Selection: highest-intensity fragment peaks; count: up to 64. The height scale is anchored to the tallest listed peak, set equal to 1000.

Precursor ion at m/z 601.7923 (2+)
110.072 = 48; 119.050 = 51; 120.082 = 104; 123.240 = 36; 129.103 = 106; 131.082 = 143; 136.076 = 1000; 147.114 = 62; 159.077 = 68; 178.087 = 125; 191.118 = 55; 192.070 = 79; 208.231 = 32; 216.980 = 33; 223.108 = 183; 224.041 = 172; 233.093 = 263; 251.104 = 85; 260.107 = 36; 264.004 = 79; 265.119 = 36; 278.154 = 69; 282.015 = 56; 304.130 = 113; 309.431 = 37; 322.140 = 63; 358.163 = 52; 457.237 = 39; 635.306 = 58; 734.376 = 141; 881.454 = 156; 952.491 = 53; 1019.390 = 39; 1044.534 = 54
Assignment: YSAFVEEVMK (firm)
Modifications: none; Formula: C55H83N11O17S; Intensity explained: 73%; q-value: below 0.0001; Source protein: Penicillin-binding protein 1A/1B (ponA, P39793); Measured neutral mass: 1201.570 Da
Fragment ions: 120.08: immonium F; 129.10: y1-H2O; 131.08: int SA-CO; 136.08: immonium Y; 147.11: y1; 159.08: int SA; 223.11: a2; 233.09: b2-H2O; 251.10: b2; 278.15: y2; 304.13: b3-H2O; 322.14: b3; 358.16: int VEE; 635.31: y5; 734.38: y6; 881.45: y7; 952.49: y8

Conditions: This sample is of Bacillus subtilis subsp. subtilis str. 168 origin. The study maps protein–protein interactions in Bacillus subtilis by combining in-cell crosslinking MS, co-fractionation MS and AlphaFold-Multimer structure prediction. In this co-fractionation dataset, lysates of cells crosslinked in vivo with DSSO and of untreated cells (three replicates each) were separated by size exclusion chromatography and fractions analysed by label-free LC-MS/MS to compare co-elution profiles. Conditions of this sample: strain: 168. The digestion used trypsin. For these measurements the instrument was Q Exactive.